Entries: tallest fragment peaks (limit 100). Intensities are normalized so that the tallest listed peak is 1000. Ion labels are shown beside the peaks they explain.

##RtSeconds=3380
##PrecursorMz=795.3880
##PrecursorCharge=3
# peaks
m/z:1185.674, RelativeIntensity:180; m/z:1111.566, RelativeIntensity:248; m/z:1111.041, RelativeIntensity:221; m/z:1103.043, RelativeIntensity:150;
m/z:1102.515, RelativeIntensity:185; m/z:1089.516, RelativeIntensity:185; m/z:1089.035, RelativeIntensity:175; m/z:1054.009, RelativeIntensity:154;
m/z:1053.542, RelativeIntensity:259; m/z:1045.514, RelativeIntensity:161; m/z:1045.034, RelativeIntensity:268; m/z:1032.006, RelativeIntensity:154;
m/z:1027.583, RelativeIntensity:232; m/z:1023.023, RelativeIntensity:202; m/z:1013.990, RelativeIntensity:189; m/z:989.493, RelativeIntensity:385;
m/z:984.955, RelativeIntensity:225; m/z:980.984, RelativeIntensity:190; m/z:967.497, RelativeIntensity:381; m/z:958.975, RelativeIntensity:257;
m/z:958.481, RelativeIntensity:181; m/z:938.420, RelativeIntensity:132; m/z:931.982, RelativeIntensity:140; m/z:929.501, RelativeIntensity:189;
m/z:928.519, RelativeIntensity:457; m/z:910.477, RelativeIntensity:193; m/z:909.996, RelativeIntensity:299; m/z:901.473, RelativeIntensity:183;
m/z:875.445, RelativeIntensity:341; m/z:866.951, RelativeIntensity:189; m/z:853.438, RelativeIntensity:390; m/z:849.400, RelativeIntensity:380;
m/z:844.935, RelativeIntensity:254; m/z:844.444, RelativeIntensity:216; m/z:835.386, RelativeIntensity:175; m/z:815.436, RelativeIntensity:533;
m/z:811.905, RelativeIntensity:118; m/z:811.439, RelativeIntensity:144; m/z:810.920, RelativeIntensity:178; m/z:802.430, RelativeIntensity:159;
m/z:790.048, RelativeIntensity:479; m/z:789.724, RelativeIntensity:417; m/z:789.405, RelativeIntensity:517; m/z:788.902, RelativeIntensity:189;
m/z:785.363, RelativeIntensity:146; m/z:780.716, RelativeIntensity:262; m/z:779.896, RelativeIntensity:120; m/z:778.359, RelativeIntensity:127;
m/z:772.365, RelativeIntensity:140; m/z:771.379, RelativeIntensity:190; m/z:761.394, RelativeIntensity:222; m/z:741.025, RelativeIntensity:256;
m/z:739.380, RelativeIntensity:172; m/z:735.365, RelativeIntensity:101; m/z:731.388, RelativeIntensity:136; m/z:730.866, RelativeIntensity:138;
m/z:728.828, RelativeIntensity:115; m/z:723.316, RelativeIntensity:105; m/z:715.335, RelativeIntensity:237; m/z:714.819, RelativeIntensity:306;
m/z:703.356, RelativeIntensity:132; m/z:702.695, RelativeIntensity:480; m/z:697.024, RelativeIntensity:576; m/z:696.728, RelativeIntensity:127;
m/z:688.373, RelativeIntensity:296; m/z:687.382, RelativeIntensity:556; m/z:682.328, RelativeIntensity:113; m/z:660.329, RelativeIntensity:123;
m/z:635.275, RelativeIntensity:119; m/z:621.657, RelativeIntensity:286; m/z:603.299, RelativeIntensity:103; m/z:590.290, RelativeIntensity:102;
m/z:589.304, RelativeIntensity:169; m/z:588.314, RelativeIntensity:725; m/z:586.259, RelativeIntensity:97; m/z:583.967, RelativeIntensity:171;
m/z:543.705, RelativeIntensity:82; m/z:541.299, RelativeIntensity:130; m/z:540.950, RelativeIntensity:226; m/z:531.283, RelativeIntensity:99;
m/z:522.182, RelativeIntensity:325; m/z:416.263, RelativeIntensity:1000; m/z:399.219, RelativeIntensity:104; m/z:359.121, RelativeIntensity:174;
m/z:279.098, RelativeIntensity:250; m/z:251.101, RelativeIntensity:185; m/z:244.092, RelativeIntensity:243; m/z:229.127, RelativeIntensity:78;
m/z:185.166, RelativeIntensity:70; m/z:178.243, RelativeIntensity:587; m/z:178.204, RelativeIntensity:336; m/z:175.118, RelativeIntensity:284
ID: unknown
Precursor neutral mass: 2383.142 Da

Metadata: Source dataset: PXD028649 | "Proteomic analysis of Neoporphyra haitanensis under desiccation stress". The material is from Pyropia haitanensis. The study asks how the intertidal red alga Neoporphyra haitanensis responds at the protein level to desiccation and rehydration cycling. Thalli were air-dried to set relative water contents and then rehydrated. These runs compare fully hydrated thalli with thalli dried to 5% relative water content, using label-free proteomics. Conditions of this sample: material: thalli; treatment: hydrated (control). Peptides were generated by digestion with trypsin. Instrument: Orbitrap Fusion Lumos, HCD.